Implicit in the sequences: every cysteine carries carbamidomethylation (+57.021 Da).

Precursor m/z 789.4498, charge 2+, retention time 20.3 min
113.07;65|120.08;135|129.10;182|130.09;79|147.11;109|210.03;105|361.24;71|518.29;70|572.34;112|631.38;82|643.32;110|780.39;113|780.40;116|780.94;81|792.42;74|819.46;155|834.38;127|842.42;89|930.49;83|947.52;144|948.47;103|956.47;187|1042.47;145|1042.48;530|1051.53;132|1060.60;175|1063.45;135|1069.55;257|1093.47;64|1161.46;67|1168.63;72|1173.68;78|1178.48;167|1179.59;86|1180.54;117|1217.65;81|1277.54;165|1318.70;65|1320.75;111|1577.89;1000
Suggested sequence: KEFLLQNSGSLTIK (99%)
Modifications: none | Explained intensity: 46% | Bonds covered: 8 of 13 | Observed mass: 1576.885 Da
Peak labels:
m/z 120.08: imm(F)
m/z 129.10: y1-H2O
m/z 130.09: y1-NH3
m/z 147.11: y1
m/z 361.24: y3
m/z 518.29: b4
m/z 631.38: b5
m/z 780.94: parent-NH3++
m/z 819.46: y8
m/z 930.49: y9-NH3
m/z 947.52: y9
m/z 1060.60: y10
m/z 1173.68: y11
m/z 1217.65: b11
m/z 1318.70: b12
m/z 1320.75: y12
m/z 1577.89: parent

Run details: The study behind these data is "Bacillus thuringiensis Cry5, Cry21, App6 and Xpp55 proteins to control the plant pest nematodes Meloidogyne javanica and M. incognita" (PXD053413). Sampled organism(s): Bacillus thuringiensis. The study tested the toxicity of Bacillus thuringiensis crystal proteins (Cry5, Cry21, App6, Xpp55) against the root-knot nematodes Meloidogyne javanica and M. incognita, in vitro and in planta with wild Bt strains. A single proteomic run was acquired, probably to identify the crystal proteins of a Bt strain. The protease here was trypsin. The mass spectrometer was TripleTOF 6600.